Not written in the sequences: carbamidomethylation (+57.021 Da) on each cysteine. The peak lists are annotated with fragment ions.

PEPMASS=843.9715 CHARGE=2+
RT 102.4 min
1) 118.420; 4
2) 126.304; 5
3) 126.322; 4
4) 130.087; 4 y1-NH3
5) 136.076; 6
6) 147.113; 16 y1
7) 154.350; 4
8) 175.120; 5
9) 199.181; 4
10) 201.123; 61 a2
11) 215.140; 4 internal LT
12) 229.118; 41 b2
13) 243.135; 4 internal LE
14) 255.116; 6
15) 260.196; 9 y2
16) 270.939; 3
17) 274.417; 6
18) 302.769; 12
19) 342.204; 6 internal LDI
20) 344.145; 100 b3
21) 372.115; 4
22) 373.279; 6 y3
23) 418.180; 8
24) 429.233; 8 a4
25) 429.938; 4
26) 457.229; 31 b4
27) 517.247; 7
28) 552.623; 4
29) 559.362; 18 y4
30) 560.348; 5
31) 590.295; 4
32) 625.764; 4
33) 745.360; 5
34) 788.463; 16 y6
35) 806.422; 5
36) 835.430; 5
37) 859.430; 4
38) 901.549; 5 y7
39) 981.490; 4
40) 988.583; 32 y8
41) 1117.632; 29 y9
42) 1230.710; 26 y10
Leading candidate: DLDILESLTQWLLK
Assignment confidence: confident, 99%
PTMs: none; Molecular formula: C78H127N17O24; Precursor mass error: +2.6 ppm; Matched intensity: 77%; Backbone bonds with an ion: 11 of 13; Residues whose order the peaks leave open: D1-L2, T9-Q10

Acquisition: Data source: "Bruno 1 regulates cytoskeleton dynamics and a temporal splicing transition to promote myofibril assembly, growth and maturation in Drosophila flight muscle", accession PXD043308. This one is from Drosophila melanogaster. The sample: material: flight muscle. The digestion used trypsin. Mass spectrometer Q Exactive HF, fragmentation HCD.